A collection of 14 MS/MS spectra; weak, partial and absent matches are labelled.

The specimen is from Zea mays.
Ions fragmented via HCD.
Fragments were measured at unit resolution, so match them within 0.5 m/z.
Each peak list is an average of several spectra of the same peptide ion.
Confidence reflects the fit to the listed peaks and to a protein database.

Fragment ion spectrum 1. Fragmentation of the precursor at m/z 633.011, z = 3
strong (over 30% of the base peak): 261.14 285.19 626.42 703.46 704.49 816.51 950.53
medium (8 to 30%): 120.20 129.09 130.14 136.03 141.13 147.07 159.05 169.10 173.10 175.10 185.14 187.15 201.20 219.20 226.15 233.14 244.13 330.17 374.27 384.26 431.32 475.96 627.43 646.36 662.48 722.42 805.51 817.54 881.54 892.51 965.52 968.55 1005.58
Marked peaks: 147.07: y1 +K, 261.14: y2 +N, 374.27: y3 +I, 431.32: y4 +G, 646.36: y6 +SQ, 703.46: y7 +G, 816.51: y8 +L, 285.19: b2 +FH, 384.26: b3 +V, 881.54: b8, 968.55: b9 +S, 244.13: y2-NH3, 950.53: b9-H2O, 475.96: b9-H2O(2+), 626.42: b5 or b12(2+), 120.20: imm(F), 704.49: y7 iso1, 817.54: y8 iso1
Leading candidate: FHVLEPSASLLGSQGINK
Est. probability: 99%
PTMs: none | Chemical formula: C85H137N23O26 | Backbone bonds with an ion: 11 of 17

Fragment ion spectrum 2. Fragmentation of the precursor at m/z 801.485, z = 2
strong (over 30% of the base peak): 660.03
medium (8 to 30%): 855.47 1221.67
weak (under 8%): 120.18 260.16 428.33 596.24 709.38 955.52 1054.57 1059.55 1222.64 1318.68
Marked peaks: 260.16: y2 +IK, 855.47: y7, 428.33: y7(2+), 1221.67: y11, 1318.68: y12 +P, 660.03: y12(2+), 955.52: b10-NH3, 1222.64: y11 iso1
Leading candidate: GLLPPAVVPQELQIK
Est. probability: 90%
PTMs: none | Chemical formula: C75H128N18O20 | Backbone bonds with an ion: 4 of 14

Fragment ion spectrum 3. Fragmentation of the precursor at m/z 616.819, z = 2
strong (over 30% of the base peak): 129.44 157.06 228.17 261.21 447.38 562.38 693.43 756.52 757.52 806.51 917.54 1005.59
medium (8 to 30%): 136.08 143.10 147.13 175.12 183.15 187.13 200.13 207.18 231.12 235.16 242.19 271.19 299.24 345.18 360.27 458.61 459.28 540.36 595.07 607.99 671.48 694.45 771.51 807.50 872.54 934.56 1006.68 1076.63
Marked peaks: 147.13: y1 +K, 261.21: y2 +N, 360.27: y3 +V, 447.38: y4 +S, 562.38: y5 +D, 693.43: y6 +M, 806.51: y7 +L, 934.56: y8 +Q, 1005.59: y9 +A, 1076.63: y10 +A, 157.06: b2 +GV, 228.17: b3 +A, 299.24: b4 +A, 540.36: b6 +QL, 671.48: b7 +M, 917.54: y8-NH3, 200.13: a3, 271.19: a4, 607.99: precursor-H2O(2+), 694.45: y6 iso1, 807.50: y7 iso1, 1006.68: y9 iso1
Leading candidate: GVAAQLMDSVNK
Est. probability: 99%
PTMs: none | Chemical formula: C51H89N15O18S | Backbone bonds with an ion: 10 of 11

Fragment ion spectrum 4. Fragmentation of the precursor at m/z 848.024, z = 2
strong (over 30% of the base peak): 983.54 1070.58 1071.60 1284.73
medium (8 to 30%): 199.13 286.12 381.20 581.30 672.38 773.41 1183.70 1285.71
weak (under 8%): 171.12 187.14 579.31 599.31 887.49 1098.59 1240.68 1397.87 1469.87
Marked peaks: 672.38: y6, 773.41: y7 +T, 983.54: y9 +PI, 1070.58: y10 +S, 1183.70: y11 +L, 1284.73: y12 +T, 1397.87: y13 +I, 199.13: a2, 1071.60: y10 iso1, 1285.71: y12 iso1
Leading candidate: IIAITLSPITPSLSLR
Est. probability: 90%
PTMs: none | Chemical formula: C78H139N19O22 | Backbone bonds with an ion: 7 of 15

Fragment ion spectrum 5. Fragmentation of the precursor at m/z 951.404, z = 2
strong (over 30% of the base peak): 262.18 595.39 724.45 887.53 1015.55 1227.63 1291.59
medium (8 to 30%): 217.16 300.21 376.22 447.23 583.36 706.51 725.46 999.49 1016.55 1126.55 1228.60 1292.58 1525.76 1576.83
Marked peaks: 595.39: y5, 724.45: y6 +E, 887.53: y7 +Y, 1015.55: y8 +Q, 1291.59: y10 +M(ox)E, 1525.76: y12 +SF, 262.18: b2 +FN, 706.51: y6-H2O, 1126.55: y9-H2O, 447.23: b4-NH3, 583.36: a5, 725.46: y6 iso1, 1016.55: y8 iso1, 1292.58: y10 iso1
Leading candidate: FNDSFM(ox)EQYEGYSRL
Est. probability: 99%
PTMs: oxidation on M6 | Chemical formula: C84H116N20O29S | Backbone bonds with an ion: 7 of 14

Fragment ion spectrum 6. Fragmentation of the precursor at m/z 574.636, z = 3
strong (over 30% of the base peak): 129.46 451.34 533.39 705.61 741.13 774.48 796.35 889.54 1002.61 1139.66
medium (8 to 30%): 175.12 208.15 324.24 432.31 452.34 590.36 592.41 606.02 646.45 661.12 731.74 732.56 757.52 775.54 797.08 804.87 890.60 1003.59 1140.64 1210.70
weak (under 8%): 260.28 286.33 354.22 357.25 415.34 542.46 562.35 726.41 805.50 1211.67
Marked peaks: 175.12: y1 +R, 432.31: y3 +QE, 533.39: y4 +T, 646.45: y5 +L, 774.48: y6 +Q, 889.54: y7 +D, 1002.61: y8 +L, 1139.66: y9 +H, 1210.70: y10 +A, 606.02: y10(2+), 705.61: y12(2+) +AQ, 741.13: y13(2+) +A, 804.87: y14(2+) +Q, 286.33: y2-H2O, 415.34: y3-NH3, 757.52: y6-NH3, 661.12: y11-H2O(2+), 775.54: y6 iso1, 890.60: y7 iso1, 1003.59: y8 iso1, 1140.64: y9 iso1, 1211.67: y10 iso1
Leading candidate: IQAAQAHLDQLTQER
Est. probability: 99%
PTMs: none | Chemical formula: C72H120N24O25 | Backbone bonds with an ion: 12 of 14

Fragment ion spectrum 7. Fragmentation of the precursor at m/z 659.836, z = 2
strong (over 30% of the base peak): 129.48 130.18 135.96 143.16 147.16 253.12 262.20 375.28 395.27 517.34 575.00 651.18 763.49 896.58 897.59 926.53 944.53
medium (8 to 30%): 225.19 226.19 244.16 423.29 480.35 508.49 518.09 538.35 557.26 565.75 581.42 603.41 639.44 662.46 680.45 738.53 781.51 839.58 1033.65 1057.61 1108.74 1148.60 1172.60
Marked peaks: 147.16: y1 +K, 262.20: y2 +D, 375.28: y3 +L, 538.35: y4 +Y, 639.44: y5 +T, 738.53: y6 +V, 839.58: y7 +T, 896.58: y8 +G, 1033.65: y9 +H, 517.34: y9(2+), 1148.60: y10 +D, 575.00: y10(2+), 423.29: b4, 480.35: b5 +G, 581.42: b6 +T, 680.45: b7 +V, 781.51: b8 +T, 944.53: b9 +Y, 1057.61: b10 +L, 1172.60: b11 +D, 130.18: y1-NH3, 244.16: y2-H2O, 508.49: y9-H2O(2+), 662.46: b7-H2O, 763.49: b8-H2O, 926.53: b9-H2O, 143.16: a2, 395.27: a4, 651.18: precursor-H2O(2+), 897.59: y8 iso1
Leading candidate: GIDHGTVTYLDK
Est. probability: 99%
PTMs: none | Chemical formula: C58H91N15O20 | Backbone bonds with an ion: 10 of 11

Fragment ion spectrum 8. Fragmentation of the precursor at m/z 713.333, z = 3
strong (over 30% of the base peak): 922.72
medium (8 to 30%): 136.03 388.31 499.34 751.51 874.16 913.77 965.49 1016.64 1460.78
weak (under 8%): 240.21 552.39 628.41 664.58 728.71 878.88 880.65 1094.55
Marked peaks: 388.31: y3 +LQK, 751.51: y6 +LSY, 1016.64: y8 +HQ, 1460.78: y12, 874.16: y15(2+) +SQA, 922.72: y16(2+) +P, 240.21: b4(2+), 913.77: y16-H2O(2+), 1094.55: a10, 136.03: imm(Y)
Leading candidate: FM(ox)PSQADEEAHQLSYLQK
Est. probability: 90%
PTMs: oxidation on M2 | Chemical formula: C93H140N24O32S | Backbone bonds with an ion: 7 of 17

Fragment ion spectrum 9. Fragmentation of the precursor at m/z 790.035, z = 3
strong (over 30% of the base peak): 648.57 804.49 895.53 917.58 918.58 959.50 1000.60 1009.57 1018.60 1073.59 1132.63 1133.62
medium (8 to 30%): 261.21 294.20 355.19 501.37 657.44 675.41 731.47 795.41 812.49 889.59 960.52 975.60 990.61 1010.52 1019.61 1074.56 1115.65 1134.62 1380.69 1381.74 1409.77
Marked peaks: 294.20: y2 +M(ox)K, 812.49: y6, 959.50: y7 +F, 1073.59: y8 +N, 261.21: b2 +FL, 675.41: b5 +ERE, 804.49: b6 +E, 917.58: b7 +L, 1018.60: b8 +T, 1132.63: b9 +N, 648.57: b10(2+) +Y, 1409.77: b11 +N, 795.41: y6-NH3, 657.44: b5-H2O, 1000.60: b8-H2O, 1115.65: b9-NH3, 889.59: a7, 918.58: b7 iso1, 960.52: y7 iso1, 1019.61: b8 iso1, 1074.56: y8 iso1, 1133.62: b9 iso1
Leading candidate: FLEREELTNYNFQNEFM(ox)K
Est. probability: 99%
PTMs: oxidation on M17 | Chemical formula: C106H154N26O34S | Backbone bonds with an ion: 10 of 17

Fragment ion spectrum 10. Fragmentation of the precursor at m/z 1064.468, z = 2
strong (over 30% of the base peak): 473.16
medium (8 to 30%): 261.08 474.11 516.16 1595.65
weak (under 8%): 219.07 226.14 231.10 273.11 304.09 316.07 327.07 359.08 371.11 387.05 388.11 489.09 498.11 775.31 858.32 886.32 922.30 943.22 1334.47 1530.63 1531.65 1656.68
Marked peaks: 261.08: y2 +NK, 473.16: y4 +PD, 775.31: b9, 359.08: y3-NH3, 388.11: b5-H2O, 516.16: b6-H2O, 886.32: b10-H2O, 474.11: y4 iso1
Leading candidate: GFGSGQPGSEQFEM(ox)TVPDNK
Est. probability: 60%
Alternative assignments: something else (confidence 40%)

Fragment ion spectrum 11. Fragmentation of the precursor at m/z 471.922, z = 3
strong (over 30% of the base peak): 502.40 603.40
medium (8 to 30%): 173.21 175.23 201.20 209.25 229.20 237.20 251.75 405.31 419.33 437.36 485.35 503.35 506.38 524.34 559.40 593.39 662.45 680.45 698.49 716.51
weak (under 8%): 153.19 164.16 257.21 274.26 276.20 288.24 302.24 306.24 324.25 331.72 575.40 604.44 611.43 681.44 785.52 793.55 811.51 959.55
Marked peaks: 175.23: y1 +R, 274.26: y2 +V, 405.31: y3 +M, 502.40: y4 +P, 251.75: y4(2+), 603.40: y5 +T, 302.24: y5(2+), 716.51: y6 +L, 237.20: b2 +HV, 324.25: b3 +S, 437.36: b4 +L, 524.34: b5 +S, 611.43: b6 +S, 811.51: b8 +SL, 257.21: y2-NH3, 485.35: y4-NH3, 785.52: y7-H2O, 959.55: y9-H2O, 419.33: b4-H2O, 506.38: b5-H2O, 593.39: b6-H2O, 680.45: b7-H2O, 793.55: b8-H2O, 209.25: a2, 698.49: b7 or y6-H2O, 503.35: y4 iso1, 604.44: y5 iso1, 681.44: b7-H2O iso1
Leading candidate: HVSLSSSLTPMVR
Est. probability: 99%
PTMs: none | Chemical formula: C60H104N18O19S | Backbone bonds with an ion: 11 of 12

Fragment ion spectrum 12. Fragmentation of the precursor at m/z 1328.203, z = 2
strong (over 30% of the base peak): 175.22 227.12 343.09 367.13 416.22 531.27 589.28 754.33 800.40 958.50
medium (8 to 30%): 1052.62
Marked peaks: 416.22: y4, 531.27: y5 +D, 800.40: y8 +IGV, 958.50: y10 +TG, 754.33: b7, 1052.62: b10 +IAN, 589.28: b6-H2O
Leading candidate: HSVIAVFIANEENSSVTGIGVDGLVK
Est. probability: 60%
Alternative assignments: something else (confidence 40%)

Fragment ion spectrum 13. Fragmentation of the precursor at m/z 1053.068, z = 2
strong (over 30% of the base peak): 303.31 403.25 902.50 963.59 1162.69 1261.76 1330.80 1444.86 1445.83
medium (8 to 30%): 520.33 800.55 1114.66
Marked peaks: 1162.69: y11, 1330.80: y13 +AP, 1444.86: y14 +N, 1445.83: y14 iso1
Leading candidate: IVLDGYNAPVTAGNFVDLVK
Est. probability: 60%
Alternative assignments: something else (confidence 40%)

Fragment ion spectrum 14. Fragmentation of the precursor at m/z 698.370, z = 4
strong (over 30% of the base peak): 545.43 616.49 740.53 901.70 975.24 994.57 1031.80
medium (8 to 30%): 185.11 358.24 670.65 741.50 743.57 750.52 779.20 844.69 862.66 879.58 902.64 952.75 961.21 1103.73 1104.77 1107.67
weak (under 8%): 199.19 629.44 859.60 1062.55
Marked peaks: 545.43: y5, 616.49: y6 +A, 1103.73: y10, 952.75: y18(2+), 740.53: b6, 844.69: b15(2+), 901.70: b16(2+) +N, 975.24: b17(2+) +F, 1031.80: b18(2+) +L, 629.44: y18-H2O(3+), 779.20: b14-H2O(2+), 859.60: a7, 741.50: b6 iso1, 1104.77: y10 iso1
Leading candidate: FPRPLEFSSSDSSHLNFLLAASVLR
Est. probability: 90%
PTMs: none | Chemical formula: C127H196N34O37 | Backbone bonds with an ion: 8 of 24